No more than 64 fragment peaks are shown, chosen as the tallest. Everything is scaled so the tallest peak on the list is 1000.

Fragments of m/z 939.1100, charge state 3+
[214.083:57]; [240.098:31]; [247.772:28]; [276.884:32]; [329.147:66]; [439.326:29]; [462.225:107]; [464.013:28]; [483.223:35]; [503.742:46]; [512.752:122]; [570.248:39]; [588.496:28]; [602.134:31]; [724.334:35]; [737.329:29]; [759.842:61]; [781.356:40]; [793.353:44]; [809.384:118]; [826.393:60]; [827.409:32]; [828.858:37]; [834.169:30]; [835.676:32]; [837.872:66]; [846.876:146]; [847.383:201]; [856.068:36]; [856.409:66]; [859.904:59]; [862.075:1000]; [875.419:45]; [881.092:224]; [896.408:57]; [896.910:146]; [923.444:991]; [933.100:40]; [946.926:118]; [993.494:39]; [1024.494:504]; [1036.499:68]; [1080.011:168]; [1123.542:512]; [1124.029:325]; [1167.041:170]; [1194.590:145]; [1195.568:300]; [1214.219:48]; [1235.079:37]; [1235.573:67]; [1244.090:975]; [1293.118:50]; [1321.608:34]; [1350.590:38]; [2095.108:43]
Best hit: SSGPPGSSSSSSSRSQSAAVTPSSTTSSTR - 90%
Calculated monoisotopic mass: 2814.2864 Da | Precursor error: +7.7 ppm | Explained intensity: 81% | Bonds covered: 12 of 29 | Source protein: Proteasomal ubiquitin receptor ADRM1 (ADRM1, Q16186) | Residues: 197-226 | Precursor neutral mass: 2814.308 Da | Stretches of unproven order: S1-G3, S10-A18, S23-R30
Marked peaks:
[214.083:57] "b3-H2O+"; [240.098:31] "?"; [247.772:28] "?"; [276.884:32] "?"; [329.147:66] "b4+"; [439.326:29] "?"; [462.225:107] "y9++"; [464.013:28] "?"; [483.223:35] "b6+"; [503.742:46] "y10-H2O++"; [512.752:122] "y10++"; [570.248:39] "b7+"; [588.496:28] "?"; [602.134:31] "?"; [724.334:35] "?"; [737.329:29] "?"; [759.842:61] "?"; [781.356:40] "?"; [793.353:44] "?"; [809.384:118] "?"; [826.393:60] "y8+"; [827.409:32] "?"; [828.858:37] "?"; [834.169:30] "?"; [835.676:32] "?"; [837.872:66] "b19-H2O++"; [846.876:146] "b19++"; [847.383:201] "b19++ isotope"; [856.068:36] "?"; [856.409:66] "?"; [859.904:59] "?"; [862.075:1000] "y27+++"; [875.419:45] "?"; [881.092:224] "?"; [896.408:57] "b20++"; [896.910:146] "?"; [923.444:991] "y9+"; [933.100:40] "precursor-H2O+++"; [946.926:118] "b21++"; [993.494:39] "?"; [1024.494:504] "y10+"; [1036.499:68] "y21++"; [1080.011:168] "y22++"; [1123.542:512] "y11+"; [1124.029:325] "b25-H2O++"; [1167.041:170] "y24++"; [1194.590:145] "y12+"; [1195.568:300] "y25++"; [1214.219:48] "?"; [1235.079:37] "y26-H2O++"; [1235.573:67] "y26-NH3++"; [1244.090:975] "y26++"; [1293.118:50] "?"; [1321.608:34] "?"; [1350.590:38] "?"; [2095.108:43] "?"

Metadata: Source organism: Homo sapiens. Experimental condition: material: glioblastoma cell line cells. Fragmentation: HCD.